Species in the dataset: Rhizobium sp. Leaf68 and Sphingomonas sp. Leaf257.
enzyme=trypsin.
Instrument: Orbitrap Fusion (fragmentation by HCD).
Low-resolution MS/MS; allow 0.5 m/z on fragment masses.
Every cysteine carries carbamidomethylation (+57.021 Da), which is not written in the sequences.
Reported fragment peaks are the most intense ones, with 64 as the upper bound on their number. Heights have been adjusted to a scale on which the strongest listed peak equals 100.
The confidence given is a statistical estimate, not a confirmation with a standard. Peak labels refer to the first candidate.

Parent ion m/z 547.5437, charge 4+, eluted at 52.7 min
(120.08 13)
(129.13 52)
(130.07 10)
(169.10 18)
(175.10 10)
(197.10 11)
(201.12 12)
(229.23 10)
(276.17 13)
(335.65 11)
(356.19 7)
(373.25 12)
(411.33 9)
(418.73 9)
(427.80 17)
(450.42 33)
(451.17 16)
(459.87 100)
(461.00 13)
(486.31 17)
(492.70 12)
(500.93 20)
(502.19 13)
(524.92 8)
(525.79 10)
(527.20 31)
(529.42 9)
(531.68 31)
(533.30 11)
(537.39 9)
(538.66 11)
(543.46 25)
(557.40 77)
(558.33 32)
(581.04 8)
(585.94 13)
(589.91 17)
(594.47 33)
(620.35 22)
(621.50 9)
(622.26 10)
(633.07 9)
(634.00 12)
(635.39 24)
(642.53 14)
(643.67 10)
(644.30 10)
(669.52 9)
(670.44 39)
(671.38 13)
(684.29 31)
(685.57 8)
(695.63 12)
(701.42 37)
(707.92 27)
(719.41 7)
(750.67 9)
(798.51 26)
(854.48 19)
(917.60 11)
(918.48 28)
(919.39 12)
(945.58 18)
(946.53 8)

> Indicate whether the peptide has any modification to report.
Modified: yes (oxidation on M15).

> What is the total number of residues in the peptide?
19 amino acid residues.

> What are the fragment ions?
| m/z | ion |
|---|---|
| 175.10 | y_1 +R |
| 450.42 | y_4 +FAG |
| 684.29 | y_6 +SM(ox) |
| 411.33 | y_7++ +H |
| 918.48 | y_8 +P |
| 459.87 | y_8++ |
| 695.63 | y_12++ |
| 373.25 | b_3 +RSE |
| 486.31 | b_4 +I |
| 557.40 | b_5 +A |
| 670.44 | b_6 +I |
| 798.51 | b_7 +Q |
| 945.58 | b_8 +F |
| 537.39 | b_9++ +K |
| 585.94 | b_10++ +P |
| 635.39 | b_11++ +V |
| 356.19 | b_3-NH3 |
| 129.13 | a_1 |
| 917.60 | a_8 |
| 120.08 | immonium F |
| 558.33 | b_5 iso1 |
| 671.38 | b_6 iso1 |
| 919.39 | y_8 iso1 |
| 946.53 | b_8 iso1 |

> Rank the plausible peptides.
* RSEIAIQFKPVPHSM(ox)FAGR - 0.99

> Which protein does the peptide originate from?
Glucose-6-phosphate 1-dehydrogenase (zwf, A0ABU5LP35, Sphingomonas sanguinis), residues 341 to 359.